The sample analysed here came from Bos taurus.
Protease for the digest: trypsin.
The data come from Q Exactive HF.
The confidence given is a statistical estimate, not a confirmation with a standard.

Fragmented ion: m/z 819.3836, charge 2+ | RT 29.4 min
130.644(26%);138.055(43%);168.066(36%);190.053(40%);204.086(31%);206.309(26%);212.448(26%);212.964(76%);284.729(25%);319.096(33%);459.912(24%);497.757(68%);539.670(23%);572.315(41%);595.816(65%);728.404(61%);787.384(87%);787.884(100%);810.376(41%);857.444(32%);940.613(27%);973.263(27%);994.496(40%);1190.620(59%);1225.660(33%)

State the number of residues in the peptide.
A total of 15 residues.

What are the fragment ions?
572.32 y6 | 728.40 y8 | 857.44 y9 | 994.50 y10 | 497.76 y10++ | 1190.62 y12 | 595.82 y12++ | 190.05 b1 | 319.10 b2 | 787.38 parent-CH4SO++ | 810.38 parent-H2O++ | 787.88 parent-CH4SO++ iso1

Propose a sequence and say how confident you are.
[+42.0106]-M[+15.9949]EEPVHEGVASPAAR
Chance of being right: 99%

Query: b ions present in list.
b1 and b2.

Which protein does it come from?
GRIP and coiled-coil domain containing 2 (GCC2, E1BB16), residues 1 to 15.

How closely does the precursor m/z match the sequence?
Using the theoretical m/z of 819.3830, one obtains an error of +0.7 ppm.

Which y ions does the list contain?
y6, y8, y9, y10 and y12.